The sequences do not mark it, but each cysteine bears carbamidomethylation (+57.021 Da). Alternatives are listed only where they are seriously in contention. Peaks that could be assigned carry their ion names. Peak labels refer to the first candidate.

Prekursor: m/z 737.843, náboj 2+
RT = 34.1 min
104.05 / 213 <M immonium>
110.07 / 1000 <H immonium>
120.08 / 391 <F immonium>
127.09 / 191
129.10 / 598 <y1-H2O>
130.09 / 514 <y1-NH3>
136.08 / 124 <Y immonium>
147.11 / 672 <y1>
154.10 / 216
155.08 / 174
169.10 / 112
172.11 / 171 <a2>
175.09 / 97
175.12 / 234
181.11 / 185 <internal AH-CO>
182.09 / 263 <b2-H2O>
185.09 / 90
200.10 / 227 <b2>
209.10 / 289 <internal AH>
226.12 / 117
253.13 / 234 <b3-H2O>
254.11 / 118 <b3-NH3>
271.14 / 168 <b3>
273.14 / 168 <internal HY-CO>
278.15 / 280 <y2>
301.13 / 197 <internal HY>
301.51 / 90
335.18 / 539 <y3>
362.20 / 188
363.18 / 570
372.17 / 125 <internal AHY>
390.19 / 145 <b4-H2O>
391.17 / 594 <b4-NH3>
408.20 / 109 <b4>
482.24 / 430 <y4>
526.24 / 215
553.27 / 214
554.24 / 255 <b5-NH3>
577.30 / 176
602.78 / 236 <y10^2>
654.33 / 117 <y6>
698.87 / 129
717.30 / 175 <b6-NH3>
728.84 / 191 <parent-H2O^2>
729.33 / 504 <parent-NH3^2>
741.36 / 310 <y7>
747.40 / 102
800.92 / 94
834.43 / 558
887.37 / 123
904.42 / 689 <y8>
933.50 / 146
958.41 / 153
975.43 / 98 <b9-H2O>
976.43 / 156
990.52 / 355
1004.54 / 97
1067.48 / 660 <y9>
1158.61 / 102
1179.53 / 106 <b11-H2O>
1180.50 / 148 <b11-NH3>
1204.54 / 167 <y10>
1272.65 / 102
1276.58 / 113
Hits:
1) QAAHYYSTAFGMK	very high
Modified residues: none
Calculated mass: 1473.6711 Da
Matched intensity: 70%
Bonds covered: 10 of 12
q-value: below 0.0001
Protein: 4-hydroxyphenylpyruvate dioxygenase (hppD, A0ABY6I8Q6)
Location: 35-47
Taxon: Streptomyces peucetius
Neutral mass: 1473.671 Da
Residues the ladder does not order: Q1-A2, T8-A9

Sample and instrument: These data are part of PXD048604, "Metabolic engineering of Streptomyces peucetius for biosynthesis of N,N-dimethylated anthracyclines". Species of origin: Streptomyces peucetius subsp. caesius. Protease for the digest: trypsin. These are HCD spectra acquired on Q Exactive HF.